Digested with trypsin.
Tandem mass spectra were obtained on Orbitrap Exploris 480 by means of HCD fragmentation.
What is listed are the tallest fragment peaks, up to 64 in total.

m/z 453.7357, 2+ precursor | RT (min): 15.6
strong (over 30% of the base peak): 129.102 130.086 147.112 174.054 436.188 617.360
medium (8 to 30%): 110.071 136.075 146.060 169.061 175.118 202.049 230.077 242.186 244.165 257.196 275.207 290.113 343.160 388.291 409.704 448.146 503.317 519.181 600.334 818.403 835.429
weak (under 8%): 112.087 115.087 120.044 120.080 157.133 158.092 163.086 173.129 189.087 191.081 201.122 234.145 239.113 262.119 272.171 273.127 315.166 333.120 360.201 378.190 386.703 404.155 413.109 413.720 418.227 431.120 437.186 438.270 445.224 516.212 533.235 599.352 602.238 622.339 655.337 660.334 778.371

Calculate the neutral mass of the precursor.
Result 905.457 Da; calc: (m/z − 1.00728) × 2.

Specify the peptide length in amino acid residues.
The peptide has 7 residues.

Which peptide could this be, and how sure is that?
{"AW(+31.99)NDIKK": "very likely"}

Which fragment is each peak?
y1-H2O = 129.10; y5 = 617.36; y1 = 147.11; y1-NH3 = 130.09; y2 = 275.21; b2 = 290.11; y3 = 388.29; int. NDI = 343.16; y6 = 835.43; b4 = 519.18; int. W(+31.99)ND = 448.15; y5-NH3 = 600.33; y6-NH3++ = 409.70; y4 = 503.32; y6-NH3 = 818.40; y2-H2O = 257.20; a2 = 262.12; y5-H2O = 599.35; b3 = 404.16; precursor-NH3++ = 445.22

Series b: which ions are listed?
b2, b3 and b4.